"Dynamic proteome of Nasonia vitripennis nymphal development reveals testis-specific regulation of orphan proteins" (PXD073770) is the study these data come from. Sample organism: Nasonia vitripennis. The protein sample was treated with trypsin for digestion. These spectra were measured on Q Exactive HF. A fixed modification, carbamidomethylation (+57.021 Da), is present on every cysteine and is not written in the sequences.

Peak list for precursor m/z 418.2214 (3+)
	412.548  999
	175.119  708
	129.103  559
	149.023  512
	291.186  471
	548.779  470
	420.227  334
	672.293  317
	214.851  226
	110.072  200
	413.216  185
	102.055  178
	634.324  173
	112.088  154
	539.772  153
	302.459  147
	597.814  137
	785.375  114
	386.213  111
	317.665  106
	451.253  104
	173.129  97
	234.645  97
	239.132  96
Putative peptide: RQEEELHRR - 99%
Formula: C50H85N21O17
Theoretical neutral mass: 1251.6432 Da
Precursor error: -0.7 ppm
Intensity explained: 66%
Bonds covered: 5 of 8
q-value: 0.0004
Order taken from the database: Q2-E3, H7-R8
Assigned peaks: 412.548 [parent-17^3], 175.119 [y1], 291.186 [y4^2], 548.779 [y8^2], 420.227 [y6^2], 672.293 [b5], 110.072 [H immonium], 102.055 [E immonium], 112.088 [R-17 immonium], 539.772 [b8^2], 785.375 [b6], 386.213 [a3], 451.253 [y3-17], 234.645 [y3^2]